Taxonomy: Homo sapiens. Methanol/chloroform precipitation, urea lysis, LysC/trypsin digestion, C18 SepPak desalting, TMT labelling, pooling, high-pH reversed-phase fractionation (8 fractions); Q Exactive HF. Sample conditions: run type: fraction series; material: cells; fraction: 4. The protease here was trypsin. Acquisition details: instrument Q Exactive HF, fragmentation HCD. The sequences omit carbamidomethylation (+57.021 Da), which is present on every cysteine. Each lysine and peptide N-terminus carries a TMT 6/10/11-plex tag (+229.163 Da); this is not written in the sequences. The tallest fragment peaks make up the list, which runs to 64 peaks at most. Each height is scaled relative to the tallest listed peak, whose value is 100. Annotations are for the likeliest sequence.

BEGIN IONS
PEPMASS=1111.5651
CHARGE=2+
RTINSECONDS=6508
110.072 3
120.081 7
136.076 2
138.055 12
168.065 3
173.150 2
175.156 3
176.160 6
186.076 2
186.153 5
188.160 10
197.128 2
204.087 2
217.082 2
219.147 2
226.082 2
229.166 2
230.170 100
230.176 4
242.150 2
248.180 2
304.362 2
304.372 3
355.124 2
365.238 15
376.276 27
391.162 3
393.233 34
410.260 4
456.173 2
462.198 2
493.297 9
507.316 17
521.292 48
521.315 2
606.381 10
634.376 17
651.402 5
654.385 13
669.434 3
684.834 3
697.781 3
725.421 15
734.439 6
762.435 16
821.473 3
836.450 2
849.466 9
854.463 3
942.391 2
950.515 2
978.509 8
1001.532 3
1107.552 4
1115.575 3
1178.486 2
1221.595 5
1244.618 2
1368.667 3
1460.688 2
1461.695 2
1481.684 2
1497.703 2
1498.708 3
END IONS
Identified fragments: 120.081 imm. F, 136.076 imm. Y, 217.082 internal-SQ(deam), 230.170 whole tag, 242.150 internal-QL, 365.238 a1, 376.276 y1, 391.162 internal-ENF, 393.233 b1, 462.198 internal-NFEA, 493.297 a2, 507.316 y2, 521.292 b2, 606.381 a3, 634.376 b3, 654.385 y3, 725.421 y4, 734.439 a4, 762.435 b4, 821.473 a5, 836.450 y5-H2O, 849.466 b5, 854.463 y5, 950.515 a6, 978.509 b6, 1001.532 y6, 1107.552 b7, 1115.575 y7, 1221.595 b8, 1244.618 y8, 1368.667 b9, 1460.688 y10, 1461.695 y10 iso1, 1497.703 b10, 1498.708 b10 iso1
Peptide: YQLQSQ(deam)ENFEAFMK, almost certain
Formula: C95[13C]8H154N20[15N]2O30S; Error: +1.1 ppm; Matched intensity: 81%; Source protein: Fatty acid-binding protein, liver (FABP1, P07148); Measured neutral mass: 2221.116 Da; Order not fixed by the main ion series: none